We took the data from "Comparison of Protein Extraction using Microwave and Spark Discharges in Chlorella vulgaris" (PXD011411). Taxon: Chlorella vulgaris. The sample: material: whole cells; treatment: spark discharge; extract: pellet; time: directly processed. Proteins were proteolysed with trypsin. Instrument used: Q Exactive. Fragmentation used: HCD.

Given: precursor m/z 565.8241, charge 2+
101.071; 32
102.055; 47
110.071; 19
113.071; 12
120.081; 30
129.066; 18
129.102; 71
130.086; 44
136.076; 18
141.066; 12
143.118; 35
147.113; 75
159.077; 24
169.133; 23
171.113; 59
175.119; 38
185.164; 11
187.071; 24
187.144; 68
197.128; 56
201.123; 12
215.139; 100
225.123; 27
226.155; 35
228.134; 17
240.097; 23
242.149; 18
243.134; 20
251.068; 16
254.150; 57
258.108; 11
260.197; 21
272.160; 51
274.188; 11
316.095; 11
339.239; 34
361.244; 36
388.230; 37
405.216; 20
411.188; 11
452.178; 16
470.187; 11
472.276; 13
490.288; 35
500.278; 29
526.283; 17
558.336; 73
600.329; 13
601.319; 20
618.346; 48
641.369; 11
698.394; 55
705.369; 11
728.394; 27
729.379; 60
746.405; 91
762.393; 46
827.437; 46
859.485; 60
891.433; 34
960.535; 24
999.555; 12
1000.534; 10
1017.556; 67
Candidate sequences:
1. LGTLQQETLK (99%)
Mods: none
Precursor error: -0.6 ppm
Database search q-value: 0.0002
From protein: ATP synthase subunit b, chloroplastic (atpF, P56296)
Residues: 114-123
Measured neutral mass: 1129.634 Da
Fragment matches: 101.07 is immonium Q, 102.06 is immonium E, 129.10 is y(1)-H2O, 130.09 is y(1)-NH3, 141.07 is internal GT-H2O, 143.12 is a(2), 147.11 is y(1), 159.08 is internal GT, 171.11 is b(2), 187.14 is internal TL-CO, 197.13 is internal TL-H2O, 215.14 is internal TL, 240.10 is internal QE-H2O, 242.15 is internal LQ, 254.15 is b(3)-H2O, 258.11 is internal QE, 260.20 is y(2), 272.16 is b(3), 361.24 is y(3), 472.28 is y(4)-H2O, 490.29 is y(4), 500.28 is y(9)-H2O++, 600.33 is y(5)-H2O, 601.32 is y(5)-NH3, 618.35 is y(5), 728.39 is y(6)-H2O, 729.38 is y(6)-NH3, 746.41 is y(6), 859.49 is y(7), 960.54 is y(8), 999.56 is y(9)-H2O, 1000.53 is y(9)-NH3, 1017.56 is y(9)